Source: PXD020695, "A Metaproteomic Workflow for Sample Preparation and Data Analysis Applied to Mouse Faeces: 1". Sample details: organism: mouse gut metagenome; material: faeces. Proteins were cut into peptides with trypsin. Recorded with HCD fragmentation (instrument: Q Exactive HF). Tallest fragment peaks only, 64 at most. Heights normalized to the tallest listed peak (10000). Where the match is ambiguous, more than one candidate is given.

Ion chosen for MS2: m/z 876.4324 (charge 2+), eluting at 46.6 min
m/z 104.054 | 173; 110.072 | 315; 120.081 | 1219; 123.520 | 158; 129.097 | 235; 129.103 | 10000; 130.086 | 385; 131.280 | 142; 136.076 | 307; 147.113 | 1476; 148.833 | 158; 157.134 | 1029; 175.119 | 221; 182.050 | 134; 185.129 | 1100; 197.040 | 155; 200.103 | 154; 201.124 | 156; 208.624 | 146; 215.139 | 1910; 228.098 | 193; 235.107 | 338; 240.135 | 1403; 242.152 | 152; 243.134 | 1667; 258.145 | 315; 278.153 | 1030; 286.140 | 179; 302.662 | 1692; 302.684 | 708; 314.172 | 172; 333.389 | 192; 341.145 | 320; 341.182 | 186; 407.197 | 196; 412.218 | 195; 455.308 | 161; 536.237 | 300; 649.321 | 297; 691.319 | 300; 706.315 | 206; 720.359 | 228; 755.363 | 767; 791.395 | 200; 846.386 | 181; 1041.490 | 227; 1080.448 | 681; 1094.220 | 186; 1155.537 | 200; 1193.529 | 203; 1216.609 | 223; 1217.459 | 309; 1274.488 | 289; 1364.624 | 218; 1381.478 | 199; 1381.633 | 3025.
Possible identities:
  IEKPENSYAALEEMK [99%]
PTMs: none
Formula: C76H122N18O27S
Monoisotopic mass: 1750.8448 Da
Bonds covered: 11 of 14
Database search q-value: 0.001
Precursor neutral mass: 1750.850 Da
Residues whose order the peaks leave open: I1-E2, P4-E5, S7-Y8
Explained peaks:
| m/z | ion |
|---|---|
| 104.054 | immonium M |
| 129.103 | y1-H2O |
| 130.086 | y1-NH3 |
| 136.076 | immonium Y |
| 147.113 | y1 |
| 215.139 | a2 |
| 243.134 | b2 |
| 278.153 | y2 |
| 314.172 | ALE internal |
| 341.145 | PEN internal |
| 407.197 | y3 |
| 536.237 | y4 |
| 649.321 | y5 |
| 691.319 | y12++ |
| 720.359 | y6 |
| 755.363 | y13++ |
| 791.395 | y7 |
| 1041.490 | y9 |
| 1155.537 | y10 |
| 1216.609 | b11 |
| 1381.633 | y12 |